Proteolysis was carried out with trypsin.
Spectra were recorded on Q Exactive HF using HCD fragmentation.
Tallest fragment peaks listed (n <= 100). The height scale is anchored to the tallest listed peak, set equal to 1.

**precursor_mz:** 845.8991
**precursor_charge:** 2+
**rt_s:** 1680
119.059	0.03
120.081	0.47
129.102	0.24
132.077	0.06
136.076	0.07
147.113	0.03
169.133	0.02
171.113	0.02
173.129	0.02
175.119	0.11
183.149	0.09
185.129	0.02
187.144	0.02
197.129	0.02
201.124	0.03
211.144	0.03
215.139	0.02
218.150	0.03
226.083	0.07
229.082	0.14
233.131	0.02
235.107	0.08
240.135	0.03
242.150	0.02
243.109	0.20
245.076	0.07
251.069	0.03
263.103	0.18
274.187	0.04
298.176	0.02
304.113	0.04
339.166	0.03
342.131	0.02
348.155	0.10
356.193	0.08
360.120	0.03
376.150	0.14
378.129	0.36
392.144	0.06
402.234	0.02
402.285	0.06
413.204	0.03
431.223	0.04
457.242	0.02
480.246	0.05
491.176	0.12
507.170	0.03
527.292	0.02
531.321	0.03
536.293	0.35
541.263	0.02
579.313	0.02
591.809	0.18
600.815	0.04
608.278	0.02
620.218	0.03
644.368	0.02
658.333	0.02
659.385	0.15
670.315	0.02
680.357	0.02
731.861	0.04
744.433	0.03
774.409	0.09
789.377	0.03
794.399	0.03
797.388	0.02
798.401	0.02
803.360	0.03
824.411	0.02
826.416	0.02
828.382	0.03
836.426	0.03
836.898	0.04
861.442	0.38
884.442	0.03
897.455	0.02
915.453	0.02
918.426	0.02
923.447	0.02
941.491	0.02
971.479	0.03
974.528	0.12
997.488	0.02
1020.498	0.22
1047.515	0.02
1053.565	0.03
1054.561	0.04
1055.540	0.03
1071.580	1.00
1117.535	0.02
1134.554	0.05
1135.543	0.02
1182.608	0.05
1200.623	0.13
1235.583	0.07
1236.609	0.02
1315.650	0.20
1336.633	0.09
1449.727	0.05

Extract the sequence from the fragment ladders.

The neutral mass calculated from the precursor m/z 845.8991 and charge 2+ is 1689.784 Da.

Series: y; read from: C-terminus; start: water plus a proton (19.018):
y1 175.119: +156.101 = R
y2 274.187: +99.068 = V
y3 402.285: +128.098 = K
y4 531.321: +129.036 = E
y5 659.385: +128.064 = Q
y6 774.409: +115.024 = D
y7 861.442: +87.033 = S
y8 974.528: +113.086 = L/I
y9 1071.580: +97.052 = P
y10 1200.623: +129.043 = E
y11 1315.650: +115.027 = D
From: last y ion; to: whole peptide (MH+); difference: 375.14 = a gap that this step does not resolve

From the N-terminus, the b series, with one proton (1.007) as its origin:
b2 229.082: +228.075 = a gap that could be M + P, or N + N
b3 376.150: +147.068 = F
b4 491.176: +115.026 = D
b5 620.218: +129.042 = E

What the steps support is {228.075}FDEPLSDQEKVR; they leave the rest open. L stands for leucine or isoleucine, which have the same mass.

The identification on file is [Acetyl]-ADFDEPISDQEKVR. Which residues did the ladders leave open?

228.075: [Acetyl]-AD, 228.075 by calculation
Peptide mass: 1689.785 Da (calculated).

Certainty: almost certain, 99%
Peak annotations: 1071.580 y9 | 120.081 imm. F | 861.442 y7 | 378.129 int. DFD | 536.293 y9^2+ | 1315.650 y11 | 263.103 int. DF | 591.809 y10-H2O^2+ | 659.385 y5 | 376.150 b3 | 229.082 b2 | 1200.623 y10 | 491.176 b4 | 974.528 y8 | 175.119 y1 | 348.155 a3 | 774.409 y6 | 183.149 int. PI-CO | 235.107 int. DF-CO | 245.076 int. DE | 392.144 int. FDE | 402.285 y3 | 1182.608 y10-H2O | 731.861 y12^2+ | 1054.561 y9-NH3 | 600.815 y10^2+ | 836.898 prec-H2O^2+ | 431.223 y7^2+ | 274.187 y2 | 507.170 int. DFDE | 620.218 b5 | 789.377 y13^2+ | 211.144 int. PI | 531.321 y4 | 1053.565 y9-H2O | 413.204 int. PISD | 201.124 int. IS | 658.333 y11^2+ | 342.131 int. DEP | 298.176 int. PIS | 527.292 y9-H2O^2+ | 541.263 int. PISDQ | 173.129 int. IS-CO